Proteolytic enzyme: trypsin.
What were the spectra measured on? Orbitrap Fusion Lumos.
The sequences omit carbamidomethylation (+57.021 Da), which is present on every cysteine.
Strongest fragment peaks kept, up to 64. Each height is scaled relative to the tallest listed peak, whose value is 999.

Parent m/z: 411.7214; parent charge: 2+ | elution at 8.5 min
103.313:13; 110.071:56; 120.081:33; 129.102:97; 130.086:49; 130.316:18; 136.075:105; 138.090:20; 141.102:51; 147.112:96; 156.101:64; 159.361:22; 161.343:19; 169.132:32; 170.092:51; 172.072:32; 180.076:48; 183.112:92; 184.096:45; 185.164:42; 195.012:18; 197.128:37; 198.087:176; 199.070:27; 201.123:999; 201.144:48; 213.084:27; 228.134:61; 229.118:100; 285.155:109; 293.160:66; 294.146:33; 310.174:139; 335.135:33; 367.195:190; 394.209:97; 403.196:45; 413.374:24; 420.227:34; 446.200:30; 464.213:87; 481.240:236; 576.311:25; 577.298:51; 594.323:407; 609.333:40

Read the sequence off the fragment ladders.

A precursor at m/z 411.7214 with charge 2+ means a neutral mass of 821.428 Da.

Reading from the C-terminal end, the y series starts at water plus a proton (19.018):
y1 147.112: +128.094 = K
y2 310.174: +163.062 = Y
y3 367.195: +57.021 = G
y4 481.240: +114.045 = N
y5 594.323: +113.083 = L/I
Subtract the last y ion from the whole peptide (MH+): 228.11 = a gap that fits D + L/I, or E + V, or M + P (order open)

From these steps alone: <gap 228.11>LNGYK. Mass does not tell L from I, so L stands for either.

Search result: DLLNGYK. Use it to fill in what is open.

DL weighs 228.111, for the gap of 228.11.
Total: 821.428 Da calculated, 821.428 Da from the precursor.

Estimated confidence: 98%
Peak assignments: 201.123 is a2; 594.323 is y5; 481.240 is y4; 367.195 is y3; 310.174 is y2; 285.155 is internal LNG; 136.075 is imm Y; 229.118 is b2; 129.102 is y1-H2O; 147.112 is y1; 464.213 is y4-NH3; 228.134 is internal LN; 577.298 is y5-NH3; 130.086 is y1-NH3; 335.135 is internal NGY; 172.072 is internal NG